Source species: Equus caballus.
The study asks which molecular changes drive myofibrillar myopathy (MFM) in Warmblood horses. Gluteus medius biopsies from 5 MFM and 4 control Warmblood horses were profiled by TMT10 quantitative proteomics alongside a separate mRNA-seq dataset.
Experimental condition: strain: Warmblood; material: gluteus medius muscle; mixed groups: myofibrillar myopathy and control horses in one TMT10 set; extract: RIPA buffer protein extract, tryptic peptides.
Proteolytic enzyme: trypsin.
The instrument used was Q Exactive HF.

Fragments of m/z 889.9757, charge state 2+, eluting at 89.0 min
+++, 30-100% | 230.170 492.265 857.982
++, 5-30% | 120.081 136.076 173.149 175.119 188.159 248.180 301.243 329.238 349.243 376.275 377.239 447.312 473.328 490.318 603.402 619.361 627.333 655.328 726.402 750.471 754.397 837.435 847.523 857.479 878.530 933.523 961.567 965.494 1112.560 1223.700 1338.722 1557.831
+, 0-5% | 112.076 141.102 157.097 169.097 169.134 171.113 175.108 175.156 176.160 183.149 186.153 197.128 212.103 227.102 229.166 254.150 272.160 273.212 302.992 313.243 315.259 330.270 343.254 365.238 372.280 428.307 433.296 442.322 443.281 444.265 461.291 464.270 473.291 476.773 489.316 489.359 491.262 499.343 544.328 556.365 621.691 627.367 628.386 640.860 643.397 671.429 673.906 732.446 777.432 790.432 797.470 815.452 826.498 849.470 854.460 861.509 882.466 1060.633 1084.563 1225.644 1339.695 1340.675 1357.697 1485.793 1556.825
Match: (tmt)-FDYVM(ox)QFLNK(tmt) - 99%
Mods: a TMT 6/10/11-plex tag on the N-terminus, oxidation on M5 and a TMT 6/10/11-plex tag on K10 | Formula: C78[13C]8H129N15[15N]2O21S | Theoretical neutral mass: 1777.9479 Da | Explained intensity: 58% | Organism: Equus caballus | Precursor neutral mass: 1777.937 Da | Order not shown by the fragments: none
Assignments: 120.081: F immonium; 136.076: Y immonium; 230.170: cleaved tag; 349.243: a1; 376.275: y1; 377.239: b1; 464.270: a2; 473.291: y2-NH3; 490.318: y2; 492.265: b2; 603.402: y3; 627.333: a3; 655.328: b3; 726.402: a4; 750.471: y4; 754.397: b4; 837.435: b5-CH4SO; 857.982: parent-CH4SO^2+; 861.509: y5-NH3; 878.530: y5; 961.567: y6-CH4SO; 965.494: b6-CH4SO; 1060.633: y7-CH4SO; 1112.560: b7-CH4SO; 1223.700: y8-CH4SO; 1225.644: b8-CH4SO; 1338.722: y9-CH4SO; 1339.695: b9-CH4SO